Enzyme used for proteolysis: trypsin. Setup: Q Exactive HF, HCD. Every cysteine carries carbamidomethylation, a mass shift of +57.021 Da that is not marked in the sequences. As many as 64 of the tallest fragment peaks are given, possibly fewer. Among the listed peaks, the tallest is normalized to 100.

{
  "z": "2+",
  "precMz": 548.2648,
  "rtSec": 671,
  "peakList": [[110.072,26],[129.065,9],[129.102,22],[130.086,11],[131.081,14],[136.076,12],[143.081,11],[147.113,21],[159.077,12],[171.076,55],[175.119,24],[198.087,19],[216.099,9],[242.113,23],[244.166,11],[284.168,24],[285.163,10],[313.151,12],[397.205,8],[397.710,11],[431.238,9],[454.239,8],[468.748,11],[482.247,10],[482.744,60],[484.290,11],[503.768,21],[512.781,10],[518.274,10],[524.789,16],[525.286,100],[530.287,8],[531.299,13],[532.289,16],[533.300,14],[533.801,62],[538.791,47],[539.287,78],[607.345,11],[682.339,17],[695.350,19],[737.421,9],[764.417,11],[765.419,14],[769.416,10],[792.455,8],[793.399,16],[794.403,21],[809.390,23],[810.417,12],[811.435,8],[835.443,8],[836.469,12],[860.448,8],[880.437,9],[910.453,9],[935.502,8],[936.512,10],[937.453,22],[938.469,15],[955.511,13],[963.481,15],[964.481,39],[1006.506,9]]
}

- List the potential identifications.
  - ASGANYTFHK | 0.99

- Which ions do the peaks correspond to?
  immonium H at 110.072, y2 at 284.168, y6 at 809.390, y8 at 937.453, y1-18 at 129.102, y1 at 147.113, b3-18 at 198.087, y5 at 695.350, y4 at 532.289, a2 at 131.081, immonium Y at 136.076, b2 at 159.077, y1-17 at 130.086, y3 at 431.238, b3 at 216.099, y7 at 880.437

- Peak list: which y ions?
  y1, y2, y3, y4, y5, y6, y7 and y8.

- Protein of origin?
  Drebrin-like protein (DBNL, A6H7G2), residues 135 to 144.

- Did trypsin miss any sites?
  Zero missed sites.